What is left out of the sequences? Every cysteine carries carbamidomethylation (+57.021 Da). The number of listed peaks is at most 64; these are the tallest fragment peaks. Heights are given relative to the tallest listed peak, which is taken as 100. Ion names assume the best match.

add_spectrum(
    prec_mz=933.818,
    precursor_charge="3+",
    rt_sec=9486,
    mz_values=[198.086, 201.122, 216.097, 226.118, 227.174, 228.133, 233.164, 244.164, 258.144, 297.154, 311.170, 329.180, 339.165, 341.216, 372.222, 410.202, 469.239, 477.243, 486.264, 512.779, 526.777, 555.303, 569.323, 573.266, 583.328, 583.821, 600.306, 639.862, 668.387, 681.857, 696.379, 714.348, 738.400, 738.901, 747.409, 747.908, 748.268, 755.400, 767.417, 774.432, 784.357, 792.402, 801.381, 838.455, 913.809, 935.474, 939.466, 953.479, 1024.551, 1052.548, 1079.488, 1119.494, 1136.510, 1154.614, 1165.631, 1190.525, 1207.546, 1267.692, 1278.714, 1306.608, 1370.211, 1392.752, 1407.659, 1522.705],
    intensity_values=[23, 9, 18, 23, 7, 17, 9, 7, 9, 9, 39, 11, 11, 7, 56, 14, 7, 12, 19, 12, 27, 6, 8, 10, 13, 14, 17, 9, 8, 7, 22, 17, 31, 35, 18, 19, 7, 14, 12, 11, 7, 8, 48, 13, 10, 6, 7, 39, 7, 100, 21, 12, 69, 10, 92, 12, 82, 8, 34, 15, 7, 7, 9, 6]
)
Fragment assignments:
372.222 y3 +PQK
486.264 y4 +N
600.306 y5 +N
714.348 y6 +N
801.381 y7 +S
1079.488 y9 +FM
1136.510 y10 +G
1207.546 y11 +A
1306.608 y12 +V
1407.659 y13 +T
696.379 b6
767.417 b7 +A
838.455 b8 +A
953.479 b9 +D
477.243 b9++
1052.548 b10 +V
526.777 b10++
1165.631 b11 +I
1278.714 b12 +L
639.862 b12++
1392.752 b13 +N
747.409 b14++ +T
258.144 y2-NH3
469.239 y4-NH3
784.357 y7-NH3
1190.525 y11-NH3
935.474 b9-H2O
738.400 b14-H2O++
233.164 a2
668.387 a6
1024.551 a10
198.086 internal NT-H2O
201.122 internal TV
216.097 internal NT
226.118 internal PQ
227.174 internal IL
228.133 internal LN
311.170 internal LNT-H2O
329.180 internal LNT
341.216 internal ILN
738.901 b14-H2O++ isotope
747.908 b14++ isotope
Possible sequences:
1. LFGQHIAADVILNTVAGFMSNNNPQK: 99%
Modifications: none
Chemical formula: C124H195N35O37S
Theoretical neutral mass: 2798.4174 Da
Matched intensity: 83%
Cleavages seen: 17 of 25
Source protein: Torsin family 1 (A0A671WC10)
Residues: 67-92
Species: Sparus aurata
Measured neutral mass: 2798.432 Da
Residues whose order the peaks leave open: L1-I6, F18-M19, P24-K26

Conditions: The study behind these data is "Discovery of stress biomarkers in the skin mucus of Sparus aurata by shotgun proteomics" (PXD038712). The sample was sourced from Sparus aurata. Sample details: material: skin mucus; treatment: hypoxia. enzyme=trypsin. The instrument used was Q Exactive.